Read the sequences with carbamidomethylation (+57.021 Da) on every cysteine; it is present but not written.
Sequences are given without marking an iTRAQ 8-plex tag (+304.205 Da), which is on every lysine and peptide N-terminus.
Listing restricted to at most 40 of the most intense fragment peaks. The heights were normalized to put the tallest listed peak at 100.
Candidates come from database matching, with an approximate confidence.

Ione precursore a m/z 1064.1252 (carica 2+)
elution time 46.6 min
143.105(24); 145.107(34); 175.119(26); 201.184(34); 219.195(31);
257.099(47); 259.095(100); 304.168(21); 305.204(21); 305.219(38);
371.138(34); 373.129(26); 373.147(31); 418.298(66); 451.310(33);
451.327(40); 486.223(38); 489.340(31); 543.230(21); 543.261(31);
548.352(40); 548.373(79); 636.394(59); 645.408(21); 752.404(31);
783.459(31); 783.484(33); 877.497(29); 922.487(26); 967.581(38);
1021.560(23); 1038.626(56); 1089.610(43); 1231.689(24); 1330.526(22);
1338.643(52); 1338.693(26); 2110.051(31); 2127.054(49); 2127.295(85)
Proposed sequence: IAFFIAAPDSEIPK 0.99
Molecular formula: C87[13C]14H159N21[15N]2O26
Calculated monoisotopic mass: 2126.2237 Da
Mass error: +5.7 ppm
Cleavages seen: 9 of 13
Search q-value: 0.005
Stretches of unproven order: P8-I12
Peak annotations:
m/z 548.373: y2
m/z 418.298: b1
m/z 636.394: b3
m/z 1038.626: b7
m/z 1089.610: y7
m/z 967.581: b6
m/z 451.310: y1
m/z 783.459: b4
m/z 489.340: b2
m/z 1231.689: y9

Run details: Sampled organism(s): Arachis hypogaea. Recorded for this sample: run type: fraction series; material: shell; extract: high-pH reversed-phase peptide fraction; itraq channels: mixed treatment conditions. The peptides result from digestion with trypsin. MS used: TripleTOF 5600.